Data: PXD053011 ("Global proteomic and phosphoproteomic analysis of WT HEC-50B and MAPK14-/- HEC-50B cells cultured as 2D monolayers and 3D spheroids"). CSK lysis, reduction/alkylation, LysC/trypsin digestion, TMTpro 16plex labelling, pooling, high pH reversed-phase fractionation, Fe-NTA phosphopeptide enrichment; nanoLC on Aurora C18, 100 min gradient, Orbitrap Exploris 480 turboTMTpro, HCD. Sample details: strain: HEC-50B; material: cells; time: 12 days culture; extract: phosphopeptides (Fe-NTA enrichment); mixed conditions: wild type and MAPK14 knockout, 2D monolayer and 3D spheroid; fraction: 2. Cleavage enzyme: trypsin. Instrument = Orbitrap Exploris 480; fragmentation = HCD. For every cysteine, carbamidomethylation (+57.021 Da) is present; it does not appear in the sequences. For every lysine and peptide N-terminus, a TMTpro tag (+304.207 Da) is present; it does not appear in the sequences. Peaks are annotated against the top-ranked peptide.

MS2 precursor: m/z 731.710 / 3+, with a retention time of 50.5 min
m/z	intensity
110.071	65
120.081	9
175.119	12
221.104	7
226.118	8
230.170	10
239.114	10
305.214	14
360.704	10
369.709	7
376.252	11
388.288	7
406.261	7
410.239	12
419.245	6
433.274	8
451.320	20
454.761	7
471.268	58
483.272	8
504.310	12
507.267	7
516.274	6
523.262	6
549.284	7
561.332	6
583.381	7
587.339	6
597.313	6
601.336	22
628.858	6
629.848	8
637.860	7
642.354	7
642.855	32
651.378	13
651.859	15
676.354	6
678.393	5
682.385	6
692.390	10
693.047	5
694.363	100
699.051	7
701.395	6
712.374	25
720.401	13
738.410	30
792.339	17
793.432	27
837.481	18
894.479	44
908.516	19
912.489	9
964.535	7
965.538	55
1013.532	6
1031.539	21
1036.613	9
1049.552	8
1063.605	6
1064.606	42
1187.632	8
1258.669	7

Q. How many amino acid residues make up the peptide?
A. 18 residues in total.

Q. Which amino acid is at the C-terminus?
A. Arginine, written R.

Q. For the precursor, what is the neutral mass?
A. It comes to 2192.108 Da, via (m/z − 1.00728) × 3.

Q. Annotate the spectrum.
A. 110.07 [imm. H], 120.08 [imm. F], 175.12 [y1], 221.10 [int(HT-H2O)], 226.12 [int(PQ)], 239.11 [int(HT)], 305.21 [intact tag], 376.25 [b1], 471.27 [y4], 504.31 [b2], 516.27 [y10-H3PO4^2], 597.31 [y6-H3PO4], 601.34 [b9^2], 642.86 [b10-H2O^2], 651.38 [b3], 651.86 [b10^2], 692.39 [b11-H2O^2], 694.36 [y7-H3PO4], 699.05 [p-H3PO4^3], 701.40 [b11^2], 720.40 [b4-H2O], 738.41 [b4], 792.34 [y7], 793.43 [y8-H3PO4], 837.48 [b5], 894.48 [y9-H3PO4], 908.52 [b6], 965.54 [b7], 1031.54 [y10-H3PO4], 1036.61 [a8], 1064.61 [b8], 1187.63 [y12-H3PO4], 1258.67 [y13-H3PO4]

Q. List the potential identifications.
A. AQFSVAGVHTVPGS(ph)PQAR
Posterior probability: 99%
Other candidates: none close

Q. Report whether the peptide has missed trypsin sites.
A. Zero.

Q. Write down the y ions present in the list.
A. y1, y4 and y7.

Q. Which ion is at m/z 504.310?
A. m/z 504.310 is b2: the first 2 residues (AQ), charge 1+.